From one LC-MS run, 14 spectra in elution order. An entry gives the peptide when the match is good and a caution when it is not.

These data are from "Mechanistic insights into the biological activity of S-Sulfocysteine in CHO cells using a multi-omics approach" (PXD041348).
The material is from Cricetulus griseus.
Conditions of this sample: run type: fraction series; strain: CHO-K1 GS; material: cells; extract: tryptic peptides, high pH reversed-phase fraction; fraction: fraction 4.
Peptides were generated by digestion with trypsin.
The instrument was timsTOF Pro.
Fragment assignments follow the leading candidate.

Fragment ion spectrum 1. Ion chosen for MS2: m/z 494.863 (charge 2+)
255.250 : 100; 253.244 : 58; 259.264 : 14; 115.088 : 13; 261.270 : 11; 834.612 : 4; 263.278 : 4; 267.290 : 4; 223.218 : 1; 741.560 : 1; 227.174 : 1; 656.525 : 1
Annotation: none made
Best hit: unassigned

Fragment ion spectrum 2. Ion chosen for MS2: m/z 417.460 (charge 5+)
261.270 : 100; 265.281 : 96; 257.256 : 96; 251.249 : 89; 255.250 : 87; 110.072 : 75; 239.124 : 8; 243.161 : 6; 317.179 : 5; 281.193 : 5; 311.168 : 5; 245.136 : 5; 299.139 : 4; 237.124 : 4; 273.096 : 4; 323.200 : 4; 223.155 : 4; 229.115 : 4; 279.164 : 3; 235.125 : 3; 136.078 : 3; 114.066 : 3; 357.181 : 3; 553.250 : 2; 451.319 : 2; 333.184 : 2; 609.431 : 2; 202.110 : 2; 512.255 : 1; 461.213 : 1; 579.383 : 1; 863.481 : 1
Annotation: none made
Best hit: no peptide assigned

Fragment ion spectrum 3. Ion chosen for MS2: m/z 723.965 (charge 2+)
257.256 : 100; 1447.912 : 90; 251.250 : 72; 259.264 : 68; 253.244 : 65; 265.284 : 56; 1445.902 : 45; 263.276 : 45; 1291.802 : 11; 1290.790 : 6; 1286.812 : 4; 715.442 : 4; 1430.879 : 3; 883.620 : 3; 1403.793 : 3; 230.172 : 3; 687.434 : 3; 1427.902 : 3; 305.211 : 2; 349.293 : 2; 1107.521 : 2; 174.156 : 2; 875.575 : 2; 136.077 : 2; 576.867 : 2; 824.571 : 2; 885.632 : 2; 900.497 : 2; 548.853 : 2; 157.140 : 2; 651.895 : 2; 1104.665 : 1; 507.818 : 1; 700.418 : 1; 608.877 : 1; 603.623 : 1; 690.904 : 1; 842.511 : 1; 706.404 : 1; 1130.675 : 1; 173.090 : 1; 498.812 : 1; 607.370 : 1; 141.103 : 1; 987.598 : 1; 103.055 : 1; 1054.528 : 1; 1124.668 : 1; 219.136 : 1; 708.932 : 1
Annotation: none made
Best hit: unidentified

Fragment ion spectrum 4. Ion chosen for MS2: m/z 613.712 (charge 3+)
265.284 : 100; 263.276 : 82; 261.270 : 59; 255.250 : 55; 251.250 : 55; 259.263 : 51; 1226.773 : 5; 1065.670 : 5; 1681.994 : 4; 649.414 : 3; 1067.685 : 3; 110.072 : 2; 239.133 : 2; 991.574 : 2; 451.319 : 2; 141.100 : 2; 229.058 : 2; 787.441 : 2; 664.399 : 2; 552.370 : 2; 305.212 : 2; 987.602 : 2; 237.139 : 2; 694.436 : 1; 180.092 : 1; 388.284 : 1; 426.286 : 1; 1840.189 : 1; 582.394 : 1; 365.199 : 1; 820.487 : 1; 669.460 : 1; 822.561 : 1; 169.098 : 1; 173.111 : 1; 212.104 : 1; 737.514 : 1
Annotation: 451.319 (y1 +K[TMTpro]) | 552.370 (y2 +T) | 649.414 (y3 +P) | 820.487 (y5 +GN) | 737.514 (b1 +[TMTpro]-K[TMTpro]) | 426.286 (b2 2+ +N) | 305.212 (intact tag)
Best hit: [TMTpro]-K[TMTpro]NPAGNPTK[TMTpro], strong, 90%
Matched intensity: 3% | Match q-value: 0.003

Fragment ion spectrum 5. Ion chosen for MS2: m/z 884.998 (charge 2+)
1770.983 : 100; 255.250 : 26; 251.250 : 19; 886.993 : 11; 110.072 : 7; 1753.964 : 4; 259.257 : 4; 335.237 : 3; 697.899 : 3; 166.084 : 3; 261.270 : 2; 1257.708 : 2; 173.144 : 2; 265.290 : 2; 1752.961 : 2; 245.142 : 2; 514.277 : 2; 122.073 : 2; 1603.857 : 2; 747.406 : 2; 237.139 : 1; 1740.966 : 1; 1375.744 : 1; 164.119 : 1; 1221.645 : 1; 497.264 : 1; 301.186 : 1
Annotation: none made
Best hit: unknown

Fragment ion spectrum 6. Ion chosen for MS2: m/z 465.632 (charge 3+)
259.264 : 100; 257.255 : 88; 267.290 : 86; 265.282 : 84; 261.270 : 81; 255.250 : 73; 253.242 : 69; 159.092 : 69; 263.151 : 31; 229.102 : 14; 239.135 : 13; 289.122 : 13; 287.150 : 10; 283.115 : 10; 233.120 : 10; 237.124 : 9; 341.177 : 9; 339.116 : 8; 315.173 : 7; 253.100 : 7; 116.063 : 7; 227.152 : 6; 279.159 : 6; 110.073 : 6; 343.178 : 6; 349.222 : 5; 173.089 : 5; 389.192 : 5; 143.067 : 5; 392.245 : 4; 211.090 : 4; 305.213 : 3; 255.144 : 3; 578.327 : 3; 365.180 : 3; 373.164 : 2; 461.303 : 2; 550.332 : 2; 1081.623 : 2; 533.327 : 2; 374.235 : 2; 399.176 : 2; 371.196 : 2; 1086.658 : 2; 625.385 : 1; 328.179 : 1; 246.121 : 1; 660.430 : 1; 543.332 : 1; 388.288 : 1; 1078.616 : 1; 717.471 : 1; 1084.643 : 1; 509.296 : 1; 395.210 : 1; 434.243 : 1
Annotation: none made
Best hit: unidentified

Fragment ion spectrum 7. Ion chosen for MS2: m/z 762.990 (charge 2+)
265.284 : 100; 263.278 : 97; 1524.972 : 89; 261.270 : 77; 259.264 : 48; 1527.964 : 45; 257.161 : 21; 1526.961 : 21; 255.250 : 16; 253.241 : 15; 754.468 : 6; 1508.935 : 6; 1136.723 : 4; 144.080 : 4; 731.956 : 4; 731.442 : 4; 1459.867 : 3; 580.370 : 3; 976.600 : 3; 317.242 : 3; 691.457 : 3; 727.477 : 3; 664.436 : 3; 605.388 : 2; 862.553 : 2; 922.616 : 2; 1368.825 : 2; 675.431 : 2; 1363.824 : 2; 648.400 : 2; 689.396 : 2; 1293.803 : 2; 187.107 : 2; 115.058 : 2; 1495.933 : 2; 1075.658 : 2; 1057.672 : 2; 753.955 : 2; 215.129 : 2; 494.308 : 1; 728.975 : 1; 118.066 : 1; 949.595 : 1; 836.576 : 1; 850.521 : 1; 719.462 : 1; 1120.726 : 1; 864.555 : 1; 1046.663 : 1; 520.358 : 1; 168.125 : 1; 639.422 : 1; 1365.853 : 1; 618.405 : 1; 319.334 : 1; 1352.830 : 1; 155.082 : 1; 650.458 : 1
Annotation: none made
Best hit: no confident match

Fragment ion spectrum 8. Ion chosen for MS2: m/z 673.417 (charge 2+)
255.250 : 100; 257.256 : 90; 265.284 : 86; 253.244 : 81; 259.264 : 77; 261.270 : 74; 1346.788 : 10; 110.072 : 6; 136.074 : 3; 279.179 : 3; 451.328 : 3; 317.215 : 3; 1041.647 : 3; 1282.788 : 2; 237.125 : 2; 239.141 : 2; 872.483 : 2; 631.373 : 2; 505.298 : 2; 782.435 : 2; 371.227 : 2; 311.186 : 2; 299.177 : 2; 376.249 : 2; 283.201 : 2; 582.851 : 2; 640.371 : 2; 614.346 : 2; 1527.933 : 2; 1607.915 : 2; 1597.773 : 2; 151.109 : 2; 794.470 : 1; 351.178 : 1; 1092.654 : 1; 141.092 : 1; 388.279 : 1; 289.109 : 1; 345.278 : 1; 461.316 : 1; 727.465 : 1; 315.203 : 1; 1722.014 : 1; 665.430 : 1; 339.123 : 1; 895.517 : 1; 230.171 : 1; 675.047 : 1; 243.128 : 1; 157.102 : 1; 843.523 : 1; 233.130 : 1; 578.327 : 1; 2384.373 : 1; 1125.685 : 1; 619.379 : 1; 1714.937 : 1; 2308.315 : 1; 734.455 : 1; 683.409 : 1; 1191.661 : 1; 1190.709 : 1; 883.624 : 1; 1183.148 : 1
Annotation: none made
Best hit: not identified

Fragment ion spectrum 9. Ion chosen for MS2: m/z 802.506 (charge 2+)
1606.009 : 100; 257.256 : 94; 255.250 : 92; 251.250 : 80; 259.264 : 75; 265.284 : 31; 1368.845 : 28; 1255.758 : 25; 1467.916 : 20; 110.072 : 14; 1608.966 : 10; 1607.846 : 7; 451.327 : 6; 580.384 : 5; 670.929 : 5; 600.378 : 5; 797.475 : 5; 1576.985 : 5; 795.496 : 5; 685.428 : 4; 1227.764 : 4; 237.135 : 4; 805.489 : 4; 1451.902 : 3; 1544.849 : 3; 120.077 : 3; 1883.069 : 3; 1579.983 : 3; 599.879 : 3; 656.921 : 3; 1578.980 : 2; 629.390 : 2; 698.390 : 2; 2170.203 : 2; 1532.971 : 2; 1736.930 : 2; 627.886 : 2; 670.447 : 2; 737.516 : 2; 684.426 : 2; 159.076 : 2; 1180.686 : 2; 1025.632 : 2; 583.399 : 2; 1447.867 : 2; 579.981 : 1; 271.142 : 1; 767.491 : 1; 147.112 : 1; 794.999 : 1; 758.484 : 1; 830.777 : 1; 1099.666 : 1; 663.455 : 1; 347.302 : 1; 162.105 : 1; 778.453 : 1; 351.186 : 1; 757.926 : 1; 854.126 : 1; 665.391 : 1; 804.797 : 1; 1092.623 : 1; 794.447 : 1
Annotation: none made
Best hit: unidentified

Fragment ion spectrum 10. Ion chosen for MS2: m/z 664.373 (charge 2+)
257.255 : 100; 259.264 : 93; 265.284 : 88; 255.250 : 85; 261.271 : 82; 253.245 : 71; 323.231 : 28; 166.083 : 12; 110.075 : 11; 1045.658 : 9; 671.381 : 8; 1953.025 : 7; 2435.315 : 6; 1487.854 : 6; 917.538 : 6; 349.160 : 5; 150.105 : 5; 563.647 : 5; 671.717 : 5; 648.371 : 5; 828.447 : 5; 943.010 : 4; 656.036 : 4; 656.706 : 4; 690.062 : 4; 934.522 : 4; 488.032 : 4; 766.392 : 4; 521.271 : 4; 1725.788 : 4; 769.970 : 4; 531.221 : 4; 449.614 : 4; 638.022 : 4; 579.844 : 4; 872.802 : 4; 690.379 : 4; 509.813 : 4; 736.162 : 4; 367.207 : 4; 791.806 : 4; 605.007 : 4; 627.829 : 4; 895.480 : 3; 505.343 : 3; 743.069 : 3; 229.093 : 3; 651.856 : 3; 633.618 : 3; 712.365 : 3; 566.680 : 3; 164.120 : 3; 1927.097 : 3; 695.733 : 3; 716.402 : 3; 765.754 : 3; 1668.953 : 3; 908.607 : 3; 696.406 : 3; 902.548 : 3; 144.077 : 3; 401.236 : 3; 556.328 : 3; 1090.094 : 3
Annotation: 895.480 (y8) | 690.379 (b4)
Best hit: [TMTpro]-QGEALHNVR, very weak, 25%

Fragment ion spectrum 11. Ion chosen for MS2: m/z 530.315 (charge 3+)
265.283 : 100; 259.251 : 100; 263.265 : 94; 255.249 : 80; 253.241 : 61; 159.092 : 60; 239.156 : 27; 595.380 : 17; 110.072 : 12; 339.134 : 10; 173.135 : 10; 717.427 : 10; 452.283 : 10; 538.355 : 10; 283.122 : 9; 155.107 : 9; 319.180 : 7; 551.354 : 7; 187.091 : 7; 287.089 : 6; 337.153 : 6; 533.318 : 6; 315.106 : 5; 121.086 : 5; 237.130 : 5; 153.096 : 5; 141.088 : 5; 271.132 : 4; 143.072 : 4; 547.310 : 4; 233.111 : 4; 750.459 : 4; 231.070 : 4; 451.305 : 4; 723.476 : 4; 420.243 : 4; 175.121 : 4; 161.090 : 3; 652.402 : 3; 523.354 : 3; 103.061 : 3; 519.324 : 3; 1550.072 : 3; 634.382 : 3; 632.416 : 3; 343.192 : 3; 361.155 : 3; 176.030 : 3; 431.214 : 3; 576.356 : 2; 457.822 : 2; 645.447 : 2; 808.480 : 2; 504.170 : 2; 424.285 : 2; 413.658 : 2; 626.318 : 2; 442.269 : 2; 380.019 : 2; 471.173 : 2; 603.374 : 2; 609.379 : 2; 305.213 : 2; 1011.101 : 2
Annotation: 538.355 (y2 +SK[TMTpro]) | 595.380 (y3 +G) | 452.283 (b1 +[TMTpro]-F) | 551.354 (b2 +V) | 652.402 (b3 +T) | 808.480 (b5 +VG) | 634.382 (b3-H2O) | 424.285 (a1) | 523.354 (a2) | 159.092 (imm. W)
Best hit: [TMTpro]-FVTVGWGSK[TMTpro], moderate, 70%

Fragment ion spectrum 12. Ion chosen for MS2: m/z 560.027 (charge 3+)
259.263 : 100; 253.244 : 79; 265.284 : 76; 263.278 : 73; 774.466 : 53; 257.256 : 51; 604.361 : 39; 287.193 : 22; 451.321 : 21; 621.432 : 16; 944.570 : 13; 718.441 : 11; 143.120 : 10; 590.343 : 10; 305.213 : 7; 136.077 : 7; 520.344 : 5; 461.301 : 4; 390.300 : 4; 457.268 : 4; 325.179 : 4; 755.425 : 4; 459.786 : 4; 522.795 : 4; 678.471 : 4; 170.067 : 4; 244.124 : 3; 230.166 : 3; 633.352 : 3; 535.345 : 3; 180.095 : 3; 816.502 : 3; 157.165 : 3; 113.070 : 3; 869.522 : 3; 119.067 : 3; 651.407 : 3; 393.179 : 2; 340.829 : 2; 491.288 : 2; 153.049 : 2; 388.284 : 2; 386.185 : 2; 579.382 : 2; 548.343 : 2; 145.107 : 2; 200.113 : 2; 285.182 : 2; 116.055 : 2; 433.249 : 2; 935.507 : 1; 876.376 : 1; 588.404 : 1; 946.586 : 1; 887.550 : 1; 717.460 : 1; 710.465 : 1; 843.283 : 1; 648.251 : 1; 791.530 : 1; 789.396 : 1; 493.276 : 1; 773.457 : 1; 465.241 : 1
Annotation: 451.321 (y1 +K[TMTpro]) | 791.530 (y5) | 604.361 (b3 +[TMTpro]-ELG) | 774.466 (b5 +LG) | 887.550 (b6 +L) | 944.570 (b7 +G) | 305.213 (intact tag)
Best hit: [TMTpro]-ELGLGLGLGLK[TMTpro], moderate, 75%

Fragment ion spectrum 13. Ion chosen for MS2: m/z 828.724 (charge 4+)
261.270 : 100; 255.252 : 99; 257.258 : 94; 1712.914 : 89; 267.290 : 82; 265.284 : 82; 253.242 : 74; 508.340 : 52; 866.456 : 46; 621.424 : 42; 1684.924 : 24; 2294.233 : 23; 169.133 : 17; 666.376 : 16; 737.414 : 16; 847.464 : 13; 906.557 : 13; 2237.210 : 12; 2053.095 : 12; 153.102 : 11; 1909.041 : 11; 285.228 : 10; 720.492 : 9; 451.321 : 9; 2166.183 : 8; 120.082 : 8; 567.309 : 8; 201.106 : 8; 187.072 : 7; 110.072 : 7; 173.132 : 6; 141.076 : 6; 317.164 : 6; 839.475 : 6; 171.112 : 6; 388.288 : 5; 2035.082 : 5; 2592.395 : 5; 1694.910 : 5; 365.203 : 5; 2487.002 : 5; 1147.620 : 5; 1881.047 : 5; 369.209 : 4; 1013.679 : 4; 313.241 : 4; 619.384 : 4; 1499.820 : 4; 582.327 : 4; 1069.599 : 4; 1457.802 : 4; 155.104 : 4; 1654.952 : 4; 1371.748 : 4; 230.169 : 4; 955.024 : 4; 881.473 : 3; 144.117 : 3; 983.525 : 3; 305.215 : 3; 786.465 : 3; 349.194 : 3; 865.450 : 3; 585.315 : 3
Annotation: none made
Best hit: no confident match

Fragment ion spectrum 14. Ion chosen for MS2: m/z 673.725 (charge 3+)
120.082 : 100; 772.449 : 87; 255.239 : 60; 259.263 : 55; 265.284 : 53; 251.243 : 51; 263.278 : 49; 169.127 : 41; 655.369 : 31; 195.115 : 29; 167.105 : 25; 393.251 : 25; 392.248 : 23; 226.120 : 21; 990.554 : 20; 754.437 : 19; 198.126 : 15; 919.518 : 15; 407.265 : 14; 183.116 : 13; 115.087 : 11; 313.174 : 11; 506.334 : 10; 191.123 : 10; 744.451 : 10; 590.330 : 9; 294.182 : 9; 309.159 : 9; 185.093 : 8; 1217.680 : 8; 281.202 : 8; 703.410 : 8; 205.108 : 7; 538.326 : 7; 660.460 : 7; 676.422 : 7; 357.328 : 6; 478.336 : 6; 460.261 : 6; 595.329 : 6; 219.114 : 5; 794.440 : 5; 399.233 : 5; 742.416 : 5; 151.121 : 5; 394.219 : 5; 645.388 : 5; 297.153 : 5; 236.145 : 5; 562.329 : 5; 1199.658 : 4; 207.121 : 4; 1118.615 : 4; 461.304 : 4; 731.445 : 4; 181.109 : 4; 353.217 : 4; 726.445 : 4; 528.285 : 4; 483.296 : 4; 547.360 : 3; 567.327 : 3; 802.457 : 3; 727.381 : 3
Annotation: none made
Best hit: no peptide assigned